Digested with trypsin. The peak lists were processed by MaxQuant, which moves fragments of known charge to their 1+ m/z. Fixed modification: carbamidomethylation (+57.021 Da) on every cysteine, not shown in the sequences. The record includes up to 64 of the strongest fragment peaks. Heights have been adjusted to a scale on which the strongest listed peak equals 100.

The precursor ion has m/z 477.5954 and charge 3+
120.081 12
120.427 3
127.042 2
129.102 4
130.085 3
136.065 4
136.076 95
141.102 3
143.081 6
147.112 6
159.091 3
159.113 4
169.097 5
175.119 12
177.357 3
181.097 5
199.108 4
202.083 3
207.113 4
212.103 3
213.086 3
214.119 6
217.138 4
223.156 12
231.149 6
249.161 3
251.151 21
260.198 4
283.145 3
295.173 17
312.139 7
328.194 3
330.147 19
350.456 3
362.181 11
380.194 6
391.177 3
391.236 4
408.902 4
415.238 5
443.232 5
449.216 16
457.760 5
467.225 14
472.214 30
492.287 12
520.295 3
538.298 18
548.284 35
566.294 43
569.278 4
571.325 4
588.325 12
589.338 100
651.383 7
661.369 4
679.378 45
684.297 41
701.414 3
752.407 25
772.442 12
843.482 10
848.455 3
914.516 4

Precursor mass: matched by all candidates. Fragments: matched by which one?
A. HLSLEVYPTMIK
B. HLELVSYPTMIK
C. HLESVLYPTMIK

C, HLESVLYPTMIK.

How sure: very strong
Matched peaks: 147.112 -> y1 | 260.198 -> y2 | 391.236 -> y3 | 492.287 -> y4 | 589.338 -> y5 | 295.173 -> y5 2+ | 752.407 -> y6 | 251.151 -> b2 | 380.194 -> b3 | 467.225 -> b4 | 566.294 -> b5 | 679.378 -> b6 | 129.102 -> y1-H2O | 130.085 -> y1-NH3 | 571.325 -> y5-H2O | 848.455 -> y7-NH3 | 362.181 -> b3-H2O | 449.216 -> b4-H2O | 548.284 -> b5-H2O | 661.369 -> b6-H2O | 223.156 -> a2 | 538.298 -> a5 | 651.383 -> a6 | 181.097 -> PT-H2O internal | 199.108 -> PT internal | 312.139 -> PTM-H2O internal | 330.147 -> PTM internal | 443.232 -> PTMI internal | 136.076 -> imm(Y)